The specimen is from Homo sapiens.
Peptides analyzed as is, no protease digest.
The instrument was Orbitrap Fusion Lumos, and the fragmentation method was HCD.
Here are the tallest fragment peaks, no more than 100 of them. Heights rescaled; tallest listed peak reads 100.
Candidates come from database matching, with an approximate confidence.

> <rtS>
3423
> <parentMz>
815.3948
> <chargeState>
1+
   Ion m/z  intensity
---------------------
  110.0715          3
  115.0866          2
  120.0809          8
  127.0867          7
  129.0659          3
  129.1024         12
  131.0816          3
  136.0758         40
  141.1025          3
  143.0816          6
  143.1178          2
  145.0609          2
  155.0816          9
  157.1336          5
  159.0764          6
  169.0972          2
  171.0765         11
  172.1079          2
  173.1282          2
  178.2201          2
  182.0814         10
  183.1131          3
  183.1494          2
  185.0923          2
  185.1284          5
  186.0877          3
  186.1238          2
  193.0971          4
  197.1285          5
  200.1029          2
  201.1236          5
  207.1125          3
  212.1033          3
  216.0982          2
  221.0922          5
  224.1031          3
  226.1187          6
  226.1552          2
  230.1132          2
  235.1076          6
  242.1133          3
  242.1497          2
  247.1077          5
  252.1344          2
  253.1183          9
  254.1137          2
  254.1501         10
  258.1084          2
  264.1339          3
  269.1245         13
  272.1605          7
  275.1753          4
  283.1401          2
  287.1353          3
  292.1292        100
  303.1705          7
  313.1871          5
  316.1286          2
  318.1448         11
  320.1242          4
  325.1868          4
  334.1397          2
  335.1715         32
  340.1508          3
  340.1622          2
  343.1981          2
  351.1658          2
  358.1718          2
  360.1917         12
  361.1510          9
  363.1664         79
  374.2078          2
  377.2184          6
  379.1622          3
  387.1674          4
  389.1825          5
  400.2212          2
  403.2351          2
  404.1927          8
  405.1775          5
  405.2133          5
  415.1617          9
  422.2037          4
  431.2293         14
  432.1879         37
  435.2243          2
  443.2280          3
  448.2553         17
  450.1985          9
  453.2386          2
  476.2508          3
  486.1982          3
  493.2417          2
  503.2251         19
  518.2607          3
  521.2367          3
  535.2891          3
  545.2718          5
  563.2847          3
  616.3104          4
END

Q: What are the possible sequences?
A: AGYAISAY
ID confidence: confident

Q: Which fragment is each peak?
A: 292.13 b3 | 363.17 b4 | 136.08 imm(Y) | 335.17 a4 | 448.26 a5 | 254.15 internal AIS-H2O | 182.08 y1 | 253.12 y2 | 272.16 internal AIS | 235.11 y2-H2O | 545.27 b6-H2O | 405.21 internal GYAI | 616.31 b7-H2O | 264.13 a3 | 129.07 b2 | 476.25 b5 | 535.29 a6 | 563.28 b6 | 340.15 y3 | 343.20 internal AISA | 453.24 y4 | 435.22 y4-H2O

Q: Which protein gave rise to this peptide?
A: Antiviral innate immune response effector IFIT1 (IFIT1, P09914), residues 179 to 186.

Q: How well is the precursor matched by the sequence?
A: theoretical_mz=815.3934; error=+1.7 ppm.

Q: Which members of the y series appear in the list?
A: y1, y2, y3 and y4.